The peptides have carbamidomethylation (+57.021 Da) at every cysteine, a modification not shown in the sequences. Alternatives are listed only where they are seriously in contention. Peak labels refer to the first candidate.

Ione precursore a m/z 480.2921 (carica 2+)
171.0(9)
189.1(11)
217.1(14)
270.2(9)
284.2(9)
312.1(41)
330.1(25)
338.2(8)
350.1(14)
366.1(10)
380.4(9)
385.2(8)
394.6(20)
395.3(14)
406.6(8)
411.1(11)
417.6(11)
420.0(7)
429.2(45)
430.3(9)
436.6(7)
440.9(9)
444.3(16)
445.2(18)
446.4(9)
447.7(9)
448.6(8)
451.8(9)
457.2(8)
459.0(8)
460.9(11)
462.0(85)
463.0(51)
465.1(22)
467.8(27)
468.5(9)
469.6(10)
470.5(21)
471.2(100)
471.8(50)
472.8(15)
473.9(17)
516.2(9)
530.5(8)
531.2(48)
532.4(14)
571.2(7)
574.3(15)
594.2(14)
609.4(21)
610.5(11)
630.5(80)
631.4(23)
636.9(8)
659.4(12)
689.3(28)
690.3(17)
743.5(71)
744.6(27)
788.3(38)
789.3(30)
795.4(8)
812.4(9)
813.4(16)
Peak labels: 444.3 is y4; 531.2 is y5; 630.5 is y6; 743.5 is y7; 217.1 is b2; 330.1 is b3; 429.2 is b4; 516.2 is b5; 813.4 is b8; 312.1 is b3-H2O; 411.1 is b4-H2O; 795.4 is b8-H2O; 189.1 is a2; 471.2 is parent-H2O++; 430.3 is b4 isotope; 532.4 is y5 isotope; 631.4 is y6 isotope; 744.6 is y7 isotope
First choice: DTLVSLLAK
Confidence in the match: very high, 99%
Formula: C43H78N10O14
Monoisotopic mass: 958.5699 Da
Backbone bonds with an ion: 5 of 8
From protein: ATP-dependent Clp protease proteolytic subunit (KP509_23G012800, A0A8T2RZP4)
Taxon: Ceratopteris richardii
Precursor neutral mass: 958.570 Da
Order not fixed by the main ion series: D1-T2, L6-A8

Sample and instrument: The origin of the sample is Ceratopteris richardii. Recorded for this sample: run type: fraction series; material: frond extract; extract: native extract, size exclusion chromatography. The peptides come from proteins digested with trypsin. Instrument: Orbitrap Fusion. MS2 resolution: low (0.5 m/z tolerance).